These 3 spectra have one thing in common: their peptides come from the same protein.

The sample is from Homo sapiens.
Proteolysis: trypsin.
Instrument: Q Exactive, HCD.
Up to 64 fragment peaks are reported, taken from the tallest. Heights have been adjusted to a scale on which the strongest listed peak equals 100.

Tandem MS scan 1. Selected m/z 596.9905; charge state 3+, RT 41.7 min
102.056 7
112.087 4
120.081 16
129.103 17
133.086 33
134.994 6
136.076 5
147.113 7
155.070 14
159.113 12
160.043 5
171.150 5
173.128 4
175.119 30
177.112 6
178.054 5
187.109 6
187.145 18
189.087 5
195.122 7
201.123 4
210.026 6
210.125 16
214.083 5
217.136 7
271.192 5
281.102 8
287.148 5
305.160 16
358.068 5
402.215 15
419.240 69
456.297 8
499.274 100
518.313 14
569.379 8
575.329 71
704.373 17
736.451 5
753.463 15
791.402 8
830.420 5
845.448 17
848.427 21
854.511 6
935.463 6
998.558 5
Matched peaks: 175.119: y1 +R, 419.240: y3 +PF, 210.125: y3^2, 518.313: y4 +V, 575.329: y5 +G, 704.373: y6 +E, 791.402: y7 +S, 848.427: y8 +G, 935.463: y9 +S, 845.448: y16^2, 187.109: b2 +VS, 456.297: b4 +IR, 569.379: b5 +L, 753.463: b7 +PS, 854.511: b8 +T, 998.558: b10 +SG, 305.160: y2-17, 402.215: y3-17, 830.420: y8-18, 159.113: a2, 173.128: internal-SI-28, 189.087: internal-ST, 201.123: internal-SI, 102.056: E immonium, 112.087: R-17 immonium, 120.081: F immonium
Best candidate: VSIRLPSTSGSEGVPFR - 99%

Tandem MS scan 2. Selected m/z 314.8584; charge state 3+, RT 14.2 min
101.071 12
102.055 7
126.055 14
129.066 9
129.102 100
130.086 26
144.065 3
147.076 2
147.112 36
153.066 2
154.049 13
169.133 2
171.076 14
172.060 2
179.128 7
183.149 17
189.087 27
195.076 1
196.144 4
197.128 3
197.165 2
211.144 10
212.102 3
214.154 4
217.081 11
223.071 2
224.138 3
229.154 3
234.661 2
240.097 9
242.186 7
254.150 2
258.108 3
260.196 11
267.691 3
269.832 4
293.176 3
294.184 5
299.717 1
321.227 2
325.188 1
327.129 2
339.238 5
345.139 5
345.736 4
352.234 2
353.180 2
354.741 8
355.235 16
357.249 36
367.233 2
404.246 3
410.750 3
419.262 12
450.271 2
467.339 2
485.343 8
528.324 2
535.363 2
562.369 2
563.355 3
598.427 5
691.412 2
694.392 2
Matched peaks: 147.112: y1 +K, 260.196: y2 +L, 357.249: y3 +P, 179.128: y3^2, 485.343: y4 +K, 598.427: y5 +L, 299.717: y5^2, 217.081: b2 +SE, 345.139: b3 +Q, 129.102: y1-18, 130.086: y1-17, 242.186: y2-18, 339.238: y3-18, 234.661: y4-17^2, 355.235: y6-17^2, 419.262: y7-18^2, 327.129: b3-18, 189.087: a2, 101.071: Q immonium, 102.055: E immonium
Best candidate: SEQLKPLK - 99%

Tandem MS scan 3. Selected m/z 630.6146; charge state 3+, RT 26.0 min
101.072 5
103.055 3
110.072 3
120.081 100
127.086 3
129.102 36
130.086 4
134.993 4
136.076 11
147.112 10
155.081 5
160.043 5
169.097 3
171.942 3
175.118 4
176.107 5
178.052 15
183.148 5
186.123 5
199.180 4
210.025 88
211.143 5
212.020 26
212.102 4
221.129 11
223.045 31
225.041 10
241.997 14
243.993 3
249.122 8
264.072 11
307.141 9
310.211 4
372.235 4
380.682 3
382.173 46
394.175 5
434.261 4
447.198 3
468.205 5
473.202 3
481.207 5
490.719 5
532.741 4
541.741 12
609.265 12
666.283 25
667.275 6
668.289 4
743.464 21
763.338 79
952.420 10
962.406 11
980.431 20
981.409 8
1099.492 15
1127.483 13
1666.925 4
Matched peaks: 147.112: y1 +K, 307.141: y2 +C(+57.02), 394.175: y3 +S, 481.207: y4 +S, 609.265: y6 +GA, 666.283: y7 +G, 763.338: y8 +P, 382.173: y8^2, 249.122: b2 +FT, 447.198: b7^2, 980.431: b8 +S, 490.719: b8^2, 1127.483: b9 +F, 129.102: y1-18, 130.086: y1-17, 962.406: b8-18, 221.129: a2, 1099.492: a9, 127.086: internal-PG-28, 155.081: internal-PG, 212.102: internal-PGG, 120.081: F immonium
Best candidate: FTVRDC(+57.02)NSFPGGASSC(+57.02)K - 99%

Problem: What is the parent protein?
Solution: Ephrin type-A receptor 2 (EPHA2, P29317).

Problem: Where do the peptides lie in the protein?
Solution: FTVRDCNSFPGGASSCK (100-116), SEQLKPLK (579-586), VSIRLPSTSGSEGVPFR (891-907).

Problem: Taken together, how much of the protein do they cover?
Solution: 4% of the protein: 42 of 976 residues.